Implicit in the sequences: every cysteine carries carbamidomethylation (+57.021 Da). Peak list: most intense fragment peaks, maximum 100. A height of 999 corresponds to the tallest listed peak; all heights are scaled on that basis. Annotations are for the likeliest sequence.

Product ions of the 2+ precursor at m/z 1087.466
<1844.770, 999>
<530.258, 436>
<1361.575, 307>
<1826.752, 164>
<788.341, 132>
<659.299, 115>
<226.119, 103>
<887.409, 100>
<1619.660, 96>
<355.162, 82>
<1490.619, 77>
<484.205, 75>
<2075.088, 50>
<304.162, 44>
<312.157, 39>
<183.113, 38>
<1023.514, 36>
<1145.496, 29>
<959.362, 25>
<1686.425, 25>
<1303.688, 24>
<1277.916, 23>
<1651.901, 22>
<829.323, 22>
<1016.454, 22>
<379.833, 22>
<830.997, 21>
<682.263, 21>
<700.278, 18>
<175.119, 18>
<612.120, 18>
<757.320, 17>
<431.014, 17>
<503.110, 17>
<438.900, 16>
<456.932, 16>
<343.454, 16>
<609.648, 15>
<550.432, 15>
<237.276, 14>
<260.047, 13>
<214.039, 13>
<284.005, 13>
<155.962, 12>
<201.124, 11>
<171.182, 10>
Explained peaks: {"y1 +R": 175.119, "y2 +E": 304.162, "y4 +PE": 530.258, "y5 +E": 659.299, "y6 +E": 788.341, "y7 +V": 887.409, "y8 +E": 1016.454, "y9 +E": 1145.496, "y11 +SE": 1361.575, "y12 +E": 1490.619, "y13 +E": 1619.660, "y15 +PQ": 1844.770, "b2 +VT": 201.124, "y15-H2O": 1826.752, "b2-H2O": 183.113, "b3-H2O": 312.157, "int PQ": 226.119, "int EPQ": 355.162, "int EPQE": 484.205, "int PQEESE": 700.278}
Top hit: VTEPQEESEEEVEEPEER [near certain]
Modified residues: none; Formula: C88H136N22O42; Monoisotopic mass: 2172.9182 Da; Matched intensity: 85%; Cleavages seen: 13 of 17; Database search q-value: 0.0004; Protein match: Ras GTPase-activating protein-binding protein 1 (G3bp1, P97855); Species: Mus musculus; Measured neutral mass: 2172.917 Da

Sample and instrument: The biological source of the sample is Mus musculus. Protein digestion was performed with trypsin. The mass spectrometer used for acquisition was Q Exactive HF. Peaks come from MaxQuant's processed lists, in which most multiply charged fragments are given as 1+.